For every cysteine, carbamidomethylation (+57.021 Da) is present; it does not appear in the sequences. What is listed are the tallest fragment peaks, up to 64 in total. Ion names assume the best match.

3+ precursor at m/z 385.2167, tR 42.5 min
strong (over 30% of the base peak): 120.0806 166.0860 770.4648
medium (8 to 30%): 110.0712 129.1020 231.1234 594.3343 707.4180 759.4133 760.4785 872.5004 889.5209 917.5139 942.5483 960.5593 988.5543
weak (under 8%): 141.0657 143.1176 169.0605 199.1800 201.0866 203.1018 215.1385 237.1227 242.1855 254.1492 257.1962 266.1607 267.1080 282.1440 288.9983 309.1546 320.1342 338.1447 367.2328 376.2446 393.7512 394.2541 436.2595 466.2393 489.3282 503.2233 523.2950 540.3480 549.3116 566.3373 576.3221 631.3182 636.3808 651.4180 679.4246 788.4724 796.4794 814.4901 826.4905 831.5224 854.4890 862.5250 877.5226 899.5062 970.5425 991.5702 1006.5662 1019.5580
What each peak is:
- y1, 166.0860
- y2, 237.1227
- y4, 503.2233
- y5, 631.3182
- y6, 759.4133
- y7, 872.5004
- b2, 169.0605
- b3, 282.1440
- b6, 651.4180
- b7, 788.4724
- b8, 917.5139
- b9, 988.5543
- y7-H2O, 854.4890
- b7-H2O, 770.4648
- b8-H2O, 899.5062
- b9-H2O, 970.5425
- a2, 141.0657
- a3, 254.1492
- a7, 760.4785
- a8, 889.5209
- a9, 960.5593
- int EA, 201.0866
- int LK, 242.1855
- int KK, 257.1962
- int KH, 266.1607
- int HE, 267.1080
- int HEA-H2O, 320.1342
- int HEA, 338.1447
- int KKH, 394.2541
- int KHEA, 466.2393
- int KKHE, 523.2950
- H immonium, 110.0712
- F immonium, 120.0806
First choice: [Gln->pyro-Glu]-QGLLKKHEAF [0.99]
Modifications: cyclisation to pyroglutamate on the N-terminus | Chemical formula: C54H84N14O14 | Calculated monoisotopic mass: 1152.6291 Da | Precursor mass error: -0.8 ppm | Bond coverage: 8 of 9 | Measured neutral mass: 1152.628 Da | Residues the ladder does not order: Q1-G2

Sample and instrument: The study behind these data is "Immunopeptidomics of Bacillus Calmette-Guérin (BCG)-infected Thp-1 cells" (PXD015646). Sample details: organism: Homo sapiens infected with Mycobacterium bovis BCG; strain: THP-1; material: macrophage-like cells (PMA-differentiated); treatment: infection with BCG-GFP; extract: HLA class I-bound peptides (W6/32 immunoprecipitation); fraction: pooled odd HPLC fractions. Peptides analyzed as is, no protease digest. The mass spectrometer used for acquisition was Orbitrap Fusion Lumos.